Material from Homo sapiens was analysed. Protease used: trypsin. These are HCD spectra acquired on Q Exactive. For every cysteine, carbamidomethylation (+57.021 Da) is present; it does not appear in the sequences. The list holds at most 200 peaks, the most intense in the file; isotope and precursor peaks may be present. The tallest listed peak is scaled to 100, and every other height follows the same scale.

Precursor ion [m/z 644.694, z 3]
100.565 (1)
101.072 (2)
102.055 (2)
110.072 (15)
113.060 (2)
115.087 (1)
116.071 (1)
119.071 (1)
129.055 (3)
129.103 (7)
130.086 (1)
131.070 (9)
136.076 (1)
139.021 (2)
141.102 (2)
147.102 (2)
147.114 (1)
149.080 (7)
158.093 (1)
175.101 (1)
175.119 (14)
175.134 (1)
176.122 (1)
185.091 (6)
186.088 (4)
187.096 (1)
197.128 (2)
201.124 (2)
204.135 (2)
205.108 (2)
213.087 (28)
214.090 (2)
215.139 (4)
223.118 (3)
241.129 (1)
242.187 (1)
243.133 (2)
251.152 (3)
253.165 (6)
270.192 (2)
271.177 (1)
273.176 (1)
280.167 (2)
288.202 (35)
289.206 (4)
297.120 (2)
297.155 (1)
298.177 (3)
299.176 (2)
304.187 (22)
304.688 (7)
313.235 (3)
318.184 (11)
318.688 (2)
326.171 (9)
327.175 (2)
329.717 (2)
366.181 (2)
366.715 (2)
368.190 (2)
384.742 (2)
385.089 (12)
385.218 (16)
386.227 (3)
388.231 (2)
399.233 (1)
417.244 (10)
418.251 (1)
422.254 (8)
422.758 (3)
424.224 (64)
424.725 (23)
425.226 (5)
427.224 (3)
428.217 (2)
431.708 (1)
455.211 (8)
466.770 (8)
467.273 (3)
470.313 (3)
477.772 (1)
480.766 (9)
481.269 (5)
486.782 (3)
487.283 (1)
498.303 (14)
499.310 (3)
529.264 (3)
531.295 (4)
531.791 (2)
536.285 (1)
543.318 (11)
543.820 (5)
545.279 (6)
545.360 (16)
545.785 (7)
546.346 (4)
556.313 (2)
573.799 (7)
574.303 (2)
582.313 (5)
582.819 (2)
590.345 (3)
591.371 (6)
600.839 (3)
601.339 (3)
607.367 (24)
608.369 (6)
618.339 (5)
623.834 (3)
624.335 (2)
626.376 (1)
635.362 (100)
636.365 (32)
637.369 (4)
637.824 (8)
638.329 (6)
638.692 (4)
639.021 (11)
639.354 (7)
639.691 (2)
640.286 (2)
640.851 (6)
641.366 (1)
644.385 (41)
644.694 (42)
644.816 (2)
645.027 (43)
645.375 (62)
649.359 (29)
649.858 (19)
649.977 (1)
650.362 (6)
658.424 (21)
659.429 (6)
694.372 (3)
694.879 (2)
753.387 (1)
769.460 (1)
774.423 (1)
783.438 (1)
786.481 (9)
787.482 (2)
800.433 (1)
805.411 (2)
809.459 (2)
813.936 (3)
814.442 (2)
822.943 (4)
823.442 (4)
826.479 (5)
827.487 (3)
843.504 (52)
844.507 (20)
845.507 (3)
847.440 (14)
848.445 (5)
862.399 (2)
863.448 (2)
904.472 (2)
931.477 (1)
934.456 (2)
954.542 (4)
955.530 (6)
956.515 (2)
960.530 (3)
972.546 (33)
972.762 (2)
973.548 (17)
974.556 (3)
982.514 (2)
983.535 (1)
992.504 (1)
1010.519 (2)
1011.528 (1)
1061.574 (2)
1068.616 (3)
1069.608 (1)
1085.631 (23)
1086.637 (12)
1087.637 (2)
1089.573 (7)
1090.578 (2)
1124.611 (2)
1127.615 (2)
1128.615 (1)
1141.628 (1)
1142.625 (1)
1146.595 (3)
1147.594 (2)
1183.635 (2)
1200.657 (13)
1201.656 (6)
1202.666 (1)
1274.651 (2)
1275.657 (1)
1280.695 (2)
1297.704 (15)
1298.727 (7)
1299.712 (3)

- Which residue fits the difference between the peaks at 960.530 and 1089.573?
  The separation is 129.043, consistent with glutamate (E) at residue mass 129.043.

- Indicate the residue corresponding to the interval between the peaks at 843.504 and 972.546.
  Here the gap is 129.042, a match for glutamate (E) with its residue mass of 129.043.

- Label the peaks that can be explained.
    101.072 Imm-Q
  102.055 Imm-E
  110.072 Imm-H
  158.093 y1-NH3
  175.119 y1
  176.122 y1 13C
  185.091 PD-CO internal
  186.088 GQ internal
  213.087 PD internal
  214.090 PD internal 13C
  215.139 LE-CO internal
  242.187 LK internal
  243.133 LE internal
  251.152 LH internal
  253.165 b2-NH3
  270.192 b2
  271.177 y2-NH3
  273.176 y4^2+
  288.202 y2
  289.206 y2 13C
  318.184 b5^2+
  318.688 b5^2+ 13C
  326.171 PDL internal
  327.175 PDL internal 13C
  329.717 y5^2+
  368.190 b3-NH3
  384.742 y6-H2O^2+
  385.218 b3
  399.233 y3-H2O
  417.244 y3
  418.251 y3 13C
  422.254 y7^2+
  422.758 y7^2+ 13C
  424.224 b7^2+
  424.725 b7^2+ 13C
  425.226 b7^2+ 13C2
  455.211 PDLE internal
  477.772 y8-H2O^2+
  480.766 b8^2+
  481.269 b8^2+ 13C
  486.782 y8^2+
  487.283 y8^2+ 13C
  498.303 b4
  499.310 b4 13C
  536.285 b9-H2O^2+
  543.318 y9^2+
  543.820 y9^2+ 13C
  573.799 b10^2+
  574.303 b10^2+ 13C
  607.367 a5
  608.369 a5 13C
  618.339 b5-NH3
  635.362 b5
  636.365 b5 13C
  637.369 b5 13C2
  637.824 b11^2+
  638.329 b11^2+ 13C
  638.692 precursor-H2O^3+
  639.021 precursor-NH3^3+
  639.354 precursor-NH3^3+ 13C
  639.691 precursor-NH3^3+ 13C2
  640.851 y11-NH3^2+
  644.694 precursor^3+
  645.027 precursor^3+ 13C
  649.359 y11^2+
  649.858 y11^2+ 13C
  650.362 y11^2+ 13C2
  658.424 y5
  659.429 y5 13C
  694.372 b12^2+
  694.879 b12^2+ 13C
  769.460 y6-NH3
  774.423 y13^2+
  786.481 y6
  787.482 y6 13C
  813.936 b14-H2O^2+
  814.442 b14-H2O^2+ 13C
  822.943 b14^2+
  823.442 b14^2+ 13C
  826.479 y7-NH3
  827.487 y7-NH3 13C
  843.504 y7
  844.507 y7 13C
  845.507 y7 13C2
  847.440 b7
  848.445 b7 13C
  954.542 y8-H2O
  960.530 b8
  972.546 y8
  973.548 y8 13C
  974.556 y8 13C2
  1061.574 a9
  1085.631 y9
  1086.637 y9 13C
  1087.637 y9 13C2
  1089.573 b9
  1090.578 b9 13C
  1146.595 b10
  1147.594 b10 13C
  1183.635 y10-NH3
  1200.657 y10
  1201.656 y10 13C
  1202.666 y10 13C2
  1274.651 b11
  1275.657 b11 13C
  1297.704 y11

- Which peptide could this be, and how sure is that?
  #1 LRDLHPDLEGQLKELR (prob. 99%)

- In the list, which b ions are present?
  b2, b3, b4, b5, b7, b8, b9, b10, b11, b12 and b14.